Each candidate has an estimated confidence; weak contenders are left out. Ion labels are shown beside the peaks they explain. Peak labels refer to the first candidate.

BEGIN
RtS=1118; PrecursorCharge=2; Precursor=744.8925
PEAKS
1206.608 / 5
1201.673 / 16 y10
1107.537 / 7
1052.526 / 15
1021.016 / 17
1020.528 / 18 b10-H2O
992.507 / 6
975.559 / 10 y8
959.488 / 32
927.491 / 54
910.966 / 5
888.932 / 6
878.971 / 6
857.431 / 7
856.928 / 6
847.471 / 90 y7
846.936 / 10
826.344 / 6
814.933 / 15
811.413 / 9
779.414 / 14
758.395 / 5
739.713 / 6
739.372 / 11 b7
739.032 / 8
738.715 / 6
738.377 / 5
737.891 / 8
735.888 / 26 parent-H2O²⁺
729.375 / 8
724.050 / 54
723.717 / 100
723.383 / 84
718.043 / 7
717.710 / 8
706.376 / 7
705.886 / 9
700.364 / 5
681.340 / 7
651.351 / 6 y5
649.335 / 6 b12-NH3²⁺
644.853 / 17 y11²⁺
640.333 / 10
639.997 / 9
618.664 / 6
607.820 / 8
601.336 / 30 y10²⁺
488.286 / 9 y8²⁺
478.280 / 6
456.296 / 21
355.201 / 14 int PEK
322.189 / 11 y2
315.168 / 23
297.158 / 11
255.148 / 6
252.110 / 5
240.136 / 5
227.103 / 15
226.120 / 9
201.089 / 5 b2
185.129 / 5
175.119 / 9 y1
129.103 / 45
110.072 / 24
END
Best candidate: EASPEKPVSLEFR [0.99]
PTMs: none
Monoisotopic mass: 1487.7620 Da
Precursor error: +5.7 ppm
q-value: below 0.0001
From protein: AIR synthase related protein, C-terminal domain (DEACI_1918, A0A8S0WNE0)
Protein positions: 199-211
Organism: Acididesulfobacillus acetoxydans
Neutral mass: 1487.770 Da
Order not fixed by the main ion series: E1-A2, P4-E5, S9-E11

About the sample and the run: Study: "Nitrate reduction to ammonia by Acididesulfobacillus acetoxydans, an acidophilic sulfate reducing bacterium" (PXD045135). Material from Acididesulfobacillus acetoxydans was analysed. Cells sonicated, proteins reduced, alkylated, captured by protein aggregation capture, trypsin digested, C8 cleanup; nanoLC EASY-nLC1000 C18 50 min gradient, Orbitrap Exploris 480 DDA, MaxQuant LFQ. Conditions of this sample: strain: DSM 29876; material: cells; medium: anoxic basal medium with glycerol and yeast extract; time: mid-exponential phase; treatment: sulfate as electron acceptor (20 mM sulfate). Enzymatic digestion was performed using trypsin. Mass spectrometer: Orbitrap Exploris 480. Fragmentation method: HCD.